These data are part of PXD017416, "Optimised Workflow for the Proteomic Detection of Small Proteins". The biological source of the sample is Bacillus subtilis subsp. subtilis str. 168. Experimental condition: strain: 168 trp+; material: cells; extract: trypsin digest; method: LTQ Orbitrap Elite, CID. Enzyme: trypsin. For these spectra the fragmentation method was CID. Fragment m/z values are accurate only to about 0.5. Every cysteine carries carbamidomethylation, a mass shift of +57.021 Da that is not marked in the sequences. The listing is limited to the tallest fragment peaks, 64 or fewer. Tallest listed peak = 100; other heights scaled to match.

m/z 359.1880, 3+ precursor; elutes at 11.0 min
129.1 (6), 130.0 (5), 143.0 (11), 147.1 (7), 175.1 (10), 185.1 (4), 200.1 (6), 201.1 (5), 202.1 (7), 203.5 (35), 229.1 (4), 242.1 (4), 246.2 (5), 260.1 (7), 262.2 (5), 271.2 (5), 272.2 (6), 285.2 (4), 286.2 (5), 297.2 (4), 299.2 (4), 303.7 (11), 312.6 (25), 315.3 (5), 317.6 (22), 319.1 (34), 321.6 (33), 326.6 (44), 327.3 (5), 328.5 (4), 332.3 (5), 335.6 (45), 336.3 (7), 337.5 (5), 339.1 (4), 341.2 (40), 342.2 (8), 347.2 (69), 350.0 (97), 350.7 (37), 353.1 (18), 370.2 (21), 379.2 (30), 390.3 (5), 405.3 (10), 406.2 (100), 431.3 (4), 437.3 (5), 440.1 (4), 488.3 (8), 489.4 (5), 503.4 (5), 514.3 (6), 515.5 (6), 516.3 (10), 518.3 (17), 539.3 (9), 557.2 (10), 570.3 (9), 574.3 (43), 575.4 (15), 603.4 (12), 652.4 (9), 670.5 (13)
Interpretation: ERPSSISGSR
Match confidence: 99%
Competing matches: nothing close
Modifications: none
Chemical formula: C42H74N16O17
Theoretical neutral mass: 1074.5418 Da
Cleavages seen: 8 of 9
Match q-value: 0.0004
Species: Bacillus subtilis
Observed mass: 1074.542 Da
Assignments:
129.1 6 unassigned
130.0 5 unassigned
143.0 11 unassigned
147.1 7 unassigned
175.1 10 y1
185.1 4 unassigned
200.1 6 unassigned
201.1 5 unassigned
202.1 7 unassigned
203.5 35 y4++
229.1 4 unassigned
242.1 4 unassigned
246.2 5 unassigned
260.1 7 y5++
262.2 5 y2
271.2 5 unassigned
272.2 6 unassigned
285.2 4 unassigned
286.2 5 b2
297.2 4 unassigned
299.2 4 unassigned
303.7 11 y6++
312.6 25 unassigned
315.3 5 unassigned
317.6 22 unassigned
319.1 34 y3
321.6 33 unassigned
326.6 44 unassigned
327.3 5 unassigned
328.5 4 unassigned
332.3 5 unassigned
335.6 45 b6++
336.3 7 unassigned
337.5 5 unassigned
339.1 4 unassigned
341.2 40 unassigned
342.2 8 unassigned
347.2 69 y7++
350.0 97 unassigned
350.7 37 unassigned
353.1 18 unassigned
370.2 21 b7-H2O++
379.2 30 b7++
390.3 5 unassigned
405.3 10 unassigned
406.2 100 y4
431.3 4 unassigned
437.3 5 unassigned
440.1 4 unassigned
488.3 8 unassigned
489.4 5 unassigned
503.4 5 unassigned
514.3 6 unassigned
515.5 6 unassigned
516.3 10 unassigned
518.3 17 unassigned
539.3 9 b5-H2O
557.2 10 b5
570.3 9 unassigned
574.3 43 unassigned
575.4 15 unassigned
603.4 12 unassigned
652.4 9 b6-H2O
670.5 13 b6